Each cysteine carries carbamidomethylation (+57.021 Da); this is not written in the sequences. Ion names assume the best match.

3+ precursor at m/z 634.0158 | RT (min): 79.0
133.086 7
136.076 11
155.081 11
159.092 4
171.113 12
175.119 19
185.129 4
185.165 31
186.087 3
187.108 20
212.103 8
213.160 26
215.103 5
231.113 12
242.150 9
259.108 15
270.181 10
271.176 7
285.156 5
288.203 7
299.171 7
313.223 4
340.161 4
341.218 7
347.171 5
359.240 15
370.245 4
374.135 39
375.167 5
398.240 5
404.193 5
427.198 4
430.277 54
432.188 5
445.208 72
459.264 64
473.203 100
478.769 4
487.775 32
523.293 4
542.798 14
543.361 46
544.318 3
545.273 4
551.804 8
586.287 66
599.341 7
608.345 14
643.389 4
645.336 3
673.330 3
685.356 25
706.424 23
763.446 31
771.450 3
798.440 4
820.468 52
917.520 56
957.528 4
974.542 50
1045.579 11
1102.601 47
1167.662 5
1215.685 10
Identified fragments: {"y(1) +R": 175.119, "y(2) +I": 288.203, "y(3) +A": 359.240, "y(4) +A": 430.277, "y(5) +I": 543.361, "y(6) +Y": 706.424, "y(7) +G": 763.446, "y(8) +G": 820.468, "y(9) +P": 917.520, "y(9)^2": 459.264, "y(10) +G": 974.542, "y(10)^2": 487.775, "y(11) +A": 1045.579, "y(11)^2": 523.293, "y(12) +G": 1102.601, "y(12)^2": 551.804, "y(13) +I": 1215.685, "y(13)^2": 608.345, "b(2) +[-17.0265]-QF": 259.108, "b(3) +D": 374.135, "b(4) +V": 473.203, "b(5) +L": 586.287, "b(6) +V": 685.356, "b(7) +I": 798.440, "y(2)-NH3": 271.176, "a(2)": 231.113, "a(4)": 445.208, "internal-GP": 155.081, "internal-IG": 171.113, "internal-IA": 185.129, "internal-VL-CO": 185.165, "internal-GAG": 186.087, "internal-DV-CO": 187.108, "internal-GPG": 212.103, "internal-VL": 213.160, "internal-DV": 215.103, "internal-IGA": 242.150, "internal-VIG": 270.181, "internal-IGAG": 299.171, "internal-VIGA": 341.218, "internal-PGGY": 375.167, "imm. Y": 136.076}
First choice: [-17.0265]-QFDVLVIGAGPGGYIAAIR (high, 99%)
Mods: cyclisation to pyroglutamate on the N-terminus; Precursor error: +0.1 ppm; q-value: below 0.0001; Source protein: Dihydrolipoyl dehydrogenase (odhL, P52992); Protein's organism: Cupriavidus necator; Measured neutral mass: 1899.026 Da; Order not shown by the fragments: Q1-F2

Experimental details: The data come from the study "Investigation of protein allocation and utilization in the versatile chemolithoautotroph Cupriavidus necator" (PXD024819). Biological source: Cupriavidus necator H16. Recorded for this sample: strain: H16 (DSM 428); genome: GCA_000009285.2; material: whole cells; setting: chemostat steady state; medium: minimal medium, ammonium limitation (fructose carbon source); dilution rate: 0.25 per hour. Protease for the digest: trypsin. Precursors were fragmented using HCD; instrument: Q Exactive HF.